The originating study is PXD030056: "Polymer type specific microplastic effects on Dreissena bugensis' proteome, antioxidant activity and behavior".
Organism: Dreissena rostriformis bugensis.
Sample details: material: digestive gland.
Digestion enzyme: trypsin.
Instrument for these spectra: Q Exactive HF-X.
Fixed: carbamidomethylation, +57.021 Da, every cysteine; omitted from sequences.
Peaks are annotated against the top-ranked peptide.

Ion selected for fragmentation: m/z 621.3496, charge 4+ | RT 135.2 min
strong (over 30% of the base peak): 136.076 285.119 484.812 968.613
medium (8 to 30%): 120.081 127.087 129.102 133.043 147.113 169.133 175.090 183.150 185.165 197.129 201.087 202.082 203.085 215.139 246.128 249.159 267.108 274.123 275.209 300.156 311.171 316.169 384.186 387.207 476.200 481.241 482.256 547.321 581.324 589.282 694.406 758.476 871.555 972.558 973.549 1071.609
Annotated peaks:
129.10 y1-H2O+
133.04 imm C(cam)
147.11 y1+
175.09 a2+
203.09 b2+
275.21 y2+
300.16 internal AEV
311.17 internal NPV
316.17 b3+
387.21 internal ICI
476.20 b4+
484.81 y9++
589.28 b5+
758.48 y7+
871.56 y8+
968.61 y9+
Top candidate: AMICIITNPVNSTVPIAAEVLKK
Conf.: probable, 90%
Could also be: none in contention
Modifications: only the fixed ones | Mass error: -0.2 ppm | Explained intensity: 45% | From protein: Malate dehydrogenase (DPMN_015917, A0A9D4S426) | Residues: 135-157 | Stretches of unproven order: A1-M2, I6-V14, A17-L21